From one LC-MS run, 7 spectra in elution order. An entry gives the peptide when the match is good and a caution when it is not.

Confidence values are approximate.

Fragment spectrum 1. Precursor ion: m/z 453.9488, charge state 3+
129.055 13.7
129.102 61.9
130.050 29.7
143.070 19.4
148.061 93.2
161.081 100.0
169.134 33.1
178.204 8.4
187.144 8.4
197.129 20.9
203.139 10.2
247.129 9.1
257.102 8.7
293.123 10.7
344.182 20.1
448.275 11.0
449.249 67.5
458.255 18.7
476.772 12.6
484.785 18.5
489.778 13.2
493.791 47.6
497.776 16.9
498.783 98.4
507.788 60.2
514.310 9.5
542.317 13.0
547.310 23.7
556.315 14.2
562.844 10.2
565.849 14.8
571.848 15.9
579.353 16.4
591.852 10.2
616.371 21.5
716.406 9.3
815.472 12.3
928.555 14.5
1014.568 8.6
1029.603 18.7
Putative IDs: {"KTLVTRTAGTKIA": "90%"}
Mass error: +0.0 ppm; Explained intensity: 10%; Bond coverage: 5 of 12; Neutral mass: 1358.825 Da; Residues whose order the peaks leave open: L3-G9, I12-A13
Peak labels: 203.139 -> y2 | 565.849 -> y11 2+ | 616.371 -> y12 2+ | 928.555 -> b9 | 1029.603 -> b10 | 579.353 -> b11 2+ | 448.275 -> p-NH3 3+

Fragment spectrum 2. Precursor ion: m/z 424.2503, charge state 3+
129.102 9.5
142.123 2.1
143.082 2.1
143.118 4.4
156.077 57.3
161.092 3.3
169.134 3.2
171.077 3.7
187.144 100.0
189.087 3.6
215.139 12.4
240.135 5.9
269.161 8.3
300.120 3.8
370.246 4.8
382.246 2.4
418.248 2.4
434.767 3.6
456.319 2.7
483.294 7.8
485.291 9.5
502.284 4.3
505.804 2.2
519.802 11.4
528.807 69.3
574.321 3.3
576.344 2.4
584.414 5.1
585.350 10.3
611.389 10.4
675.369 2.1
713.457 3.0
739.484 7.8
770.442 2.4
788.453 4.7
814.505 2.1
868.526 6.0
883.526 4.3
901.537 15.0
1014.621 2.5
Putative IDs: {"TLSTEKKTLLH": "99%"}
Mass error: -0.1 ppm; Explained intensity: 82%; Bond coverage: 10 of 10; Protein: Uncharacterized protein (LOC112277892, A9T3H9); Neutral mass: 1269.729 Da; Residues whose order the peaks leave open: none
Peak labels: 156.077 -> y1 | 269.161 -> y2 | 382.246 -> y3 | 483.294 -> y4 | 611.389 -> y5 | 739.484 -> y6 | 370.246 -> y6 2+ | 868.526 -> y7 | 434.767 -> y7 2+ | 485.291 -> y8 2+ | 528.807 -> y9 2+ | 585.350 -> y10 2+ | 215.139 -> b2 | 788.453 -> b7 | 519.802 -> y9-H2O 2+ | 576.344 -> y10-H2O 2+ | 770.442 -> b7-H2O | 187.144 -> a2 | 418.248 -> p-H2O 3+ | 161.092 -> int. ST-CO | 171.077 -> int. ST-H2O | 189.087 -> int. ST | 456.319 -> int. KTLL

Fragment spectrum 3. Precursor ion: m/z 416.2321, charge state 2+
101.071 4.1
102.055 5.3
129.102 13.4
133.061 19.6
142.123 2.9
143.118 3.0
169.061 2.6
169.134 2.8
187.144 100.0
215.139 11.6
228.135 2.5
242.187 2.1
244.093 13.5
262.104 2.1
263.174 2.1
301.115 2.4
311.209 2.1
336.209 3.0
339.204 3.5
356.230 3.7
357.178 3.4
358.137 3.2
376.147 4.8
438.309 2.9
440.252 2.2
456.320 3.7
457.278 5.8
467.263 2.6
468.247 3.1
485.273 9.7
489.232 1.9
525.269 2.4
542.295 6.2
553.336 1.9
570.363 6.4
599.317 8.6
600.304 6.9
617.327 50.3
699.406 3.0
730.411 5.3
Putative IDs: {"TIKINEGG": "98%"}
Mass error: -0.2 ppm; Explained intensity: 82%; Bond coverage: 6 of 7; Protein: Uncharacterized protein (LOC112291799, A0A2K1JIX3); Neutral mass: 830.450 Da; Residues whose order the peaks leave open: none
Peak labels: 133.061 -> y2 | 262.104 -> y3 | 376.147 -> y4 | 489.232 -> y5 | 617.327 -> y6 | 730.411 -> y7 | 215.139 -> b2 | 456.320 -> b4 | 570.363 -> b5 | 699.406 -> b6 | 244.093 -> y3-H2O | 358.137 -> y4-H2O | 599.317 -> y6-H2O | 600.304 -> y6-NH3 | 438.309 -> b4-H2O | 553.336 -> b5-NH3 | 187.144 -> a2 | 228.135 -> int. IN | 242.187 -> int. IK | 301.115 -> int. NEG | 356.230 -> int. KIN | 357.178 -> int. INE | 485.273 -> int. KINE | 102.055 -> E immonium

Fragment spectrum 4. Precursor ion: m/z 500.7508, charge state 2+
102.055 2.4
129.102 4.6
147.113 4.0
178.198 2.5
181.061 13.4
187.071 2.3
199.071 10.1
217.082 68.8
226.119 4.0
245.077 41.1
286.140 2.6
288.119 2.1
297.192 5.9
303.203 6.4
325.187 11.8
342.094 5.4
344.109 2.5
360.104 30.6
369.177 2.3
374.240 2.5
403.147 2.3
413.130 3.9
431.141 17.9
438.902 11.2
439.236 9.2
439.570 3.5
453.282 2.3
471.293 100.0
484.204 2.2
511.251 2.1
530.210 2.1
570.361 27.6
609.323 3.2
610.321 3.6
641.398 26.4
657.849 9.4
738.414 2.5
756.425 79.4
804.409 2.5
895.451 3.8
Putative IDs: {"DEDAVPAGVK": "99%"}
Mass error: -0.2 ppm; Explained intensity: 83%; Bond coverage: 7 of 9; Neutral mass: 999.487 Da; Residues whose order the peaks leave open: D1-E2, G8-V9
Peak labels: 147.113 -> y1 | 303.203 -> y3 | 374.240 -> y4 | 471.293 -> y5 | 570.361 -> y6 | 641.398 -> y7 | 756.425 -> y8 | 245.077 -> b2 | 360.104 -> b3 | 431.141 -> b4 | 530.210 -> b5 | 129.102 -> y1-H2O | 738.414 -> y8-H2O | 342.094 -> b3-H2O | 413.130 -> b4-H2O | 217.082 -> a2 | 403.147 -> a4 | 187.071 -> int. DA | 226.119 -> int. PAG | 286.140 -> int. DAV | 325.187 -> int. VPAG | 102.055 -> E immonium

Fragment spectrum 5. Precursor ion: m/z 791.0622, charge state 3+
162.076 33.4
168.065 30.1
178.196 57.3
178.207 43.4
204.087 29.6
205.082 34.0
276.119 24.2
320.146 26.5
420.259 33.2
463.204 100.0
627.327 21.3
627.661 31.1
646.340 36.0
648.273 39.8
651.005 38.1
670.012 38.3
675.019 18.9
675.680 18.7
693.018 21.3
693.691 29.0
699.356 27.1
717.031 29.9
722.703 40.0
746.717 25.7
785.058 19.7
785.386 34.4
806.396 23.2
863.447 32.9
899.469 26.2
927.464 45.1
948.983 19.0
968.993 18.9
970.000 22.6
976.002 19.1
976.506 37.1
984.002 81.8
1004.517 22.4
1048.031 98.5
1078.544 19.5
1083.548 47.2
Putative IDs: no reliable match
Neutral mass: 2370.165 Da

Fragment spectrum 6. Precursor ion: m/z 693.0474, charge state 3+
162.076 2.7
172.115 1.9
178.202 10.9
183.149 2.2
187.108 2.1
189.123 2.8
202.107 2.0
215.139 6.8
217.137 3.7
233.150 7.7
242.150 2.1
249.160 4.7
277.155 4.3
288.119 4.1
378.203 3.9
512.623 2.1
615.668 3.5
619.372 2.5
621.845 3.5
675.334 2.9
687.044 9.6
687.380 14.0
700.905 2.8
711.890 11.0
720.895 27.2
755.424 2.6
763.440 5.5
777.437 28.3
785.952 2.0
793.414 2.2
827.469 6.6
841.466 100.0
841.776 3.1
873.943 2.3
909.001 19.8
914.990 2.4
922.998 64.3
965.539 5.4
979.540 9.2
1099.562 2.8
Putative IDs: {"ITDDTRIRASLPTIQYLT": "90%"}
Mass error: -0.6 ppm; Explained intensity: 75%; Bond coverage: 7 of 17; Neutral mass: 2076.120 Da; Residues whose order the peaks leave open: I1-T2, D3-L11, P12-T13
Peak labels: 233.150 -> y2 | 215.139 -> b2 | 621.845 -> b11 2+ | 720.895 -> b13 2+ | 777.437 -> b14 2+ | 841.466 -> b15 2+ | 922.998 -> b16 2+ | 979.540 -> b17 2+ | 378.203 -> y3-H2O | 711.890 -> b13-H2O 2+ | 687.044 -> p-H2O 3+ | 687.380 -> p-NH3 3+ | 242.150 -> int. IQ | 249.160 -> int. YL-CO | 277.155 -> int. YL

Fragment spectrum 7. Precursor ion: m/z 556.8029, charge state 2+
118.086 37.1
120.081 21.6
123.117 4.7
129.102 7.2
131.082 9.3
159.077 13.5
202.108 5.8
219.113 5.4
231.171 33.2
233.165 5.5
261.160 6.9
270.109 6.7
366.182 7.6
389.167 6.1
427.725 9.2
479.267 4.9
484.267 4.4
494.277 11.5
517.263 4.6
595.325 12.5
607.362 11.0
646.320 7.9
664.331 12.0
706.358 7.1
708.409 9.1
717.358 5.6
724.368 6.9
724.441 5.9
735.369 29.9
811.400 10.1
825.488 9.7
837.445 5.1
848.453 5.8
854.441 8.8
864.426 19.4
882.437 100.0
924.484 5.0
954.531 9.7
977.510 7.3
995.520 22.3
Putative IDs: {"ASETKFAFLV": "99%"}
Mass error: -0.1 ppm; Explained intensity: 80%; Bond coverage: 8 of 9; Protein: Subtilisin-like protease (LOC112295146, A0A2K1J0K0); Neutral mass: 1111.591 Da; Residues whose order the peaks leave open: A1-S2
Peak labels: 118.086 -> y1 | 231.171 -> y2 | 724.441 -> y6 | 825.488 -> y7 | 954.531 -> y8 | 159.077 -> b2 | 389.167 -> b4 | 517.263 -> b5 | 664.331 -> b6 | 735.369 -> b7 | 882.437 -> b8 | 995.520 -> b9 | 270.109 -> b3-H2O | 646.320 -> b6-H2O | 717.358 -> b7-H2O | 864.426 -> b8-H2O | 977.510 -> b9-H2O | 131.082 -> a2 | 854.441 -> a8 | 219.113 -> int. FA | 233.165 -> int. FL-CO | 261.160 -> int. FL | 366.182 -> int. FAF | 479.267 -> int. FAFL | 494.277 -> int. KFAF | 120.081 -> F immonium

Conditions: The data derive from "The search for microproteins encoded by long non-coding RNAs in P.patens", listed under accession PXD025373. Source organism: Physcomitrium patens. Sample details: material: gametophore; extract: endogenous peptides. These peptides were analyzed without prior protease digestion. MS instrument: Q Exactive HF | fragmentation: HCD.